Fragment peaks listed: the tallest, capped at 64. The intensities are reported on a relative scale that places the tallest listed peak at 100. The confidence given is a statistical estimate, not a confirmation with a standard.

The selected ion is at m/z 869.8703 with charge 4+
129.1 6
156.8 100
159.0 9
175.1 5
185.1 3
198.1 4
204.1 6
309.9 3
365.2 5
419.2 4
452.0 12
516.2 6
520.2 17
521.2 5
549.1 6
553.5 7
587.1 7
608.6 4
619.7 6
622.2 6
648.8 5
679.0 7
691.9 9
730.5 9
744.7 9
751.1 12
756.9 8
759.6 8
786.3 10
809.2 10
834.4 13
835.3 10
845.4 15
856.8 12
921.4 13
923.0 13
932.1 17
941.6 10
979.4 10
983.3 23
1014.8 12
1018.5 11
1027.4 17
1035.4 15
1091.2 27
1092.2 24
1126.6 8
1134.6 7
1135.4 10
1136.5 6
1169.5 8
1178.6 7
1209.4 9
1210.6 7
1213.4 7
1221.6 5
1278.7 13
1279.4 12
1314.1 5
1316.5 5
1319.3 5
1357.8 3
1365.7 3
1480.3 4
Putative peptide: SSSSGSHQDSATSEGDRSVCSQSSSNSSQVTAGSGK
Match confidence: 90%
Mods: none
Elemental formula: C130H214N46O64S
Intensity explained: 49%
Protein match: CDKN2A-interacting protein (Cdkn2aip, Q8BI72)
Position in protein: 187-222
Observed mass: 3475.452 Da
Residues whose order the peaks leave open: S1-A11, T12-D16, R17-V19, S21-Q22, Q29-V30, A32-S34, G35-K36
Matched peaks:
156.8: b2-H2O
1091.2: b22++
983.3: b20++
932.1: b19++
520.2: y6
1035.4: y11
834.4: y9
1278.7: b26++
923.0: b19-H2O++
921.4: y10
1279.4: y14-NH3
979.4: y20++
1209.4: y13
1134.6: b23++
516.2: b11++
129.1: y1-H2O
204.1: y2
1221.6: b25++
521.2: y6 isotope
648.8: y14++
419.2: y5
1365.7: b28++

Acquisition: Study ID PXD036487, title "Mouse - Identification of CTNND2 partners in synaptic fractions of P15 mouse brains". Sample source (organism): Mus musculus. Experimental condition: strain: Swiss; material: brain synaptic membrane fraction; time: postnatal day 15. Digested with trypsin. Which instrument and fragmentation? Orbitrap Fusion and HCD. Fragment tolerance: 0.5 m/z.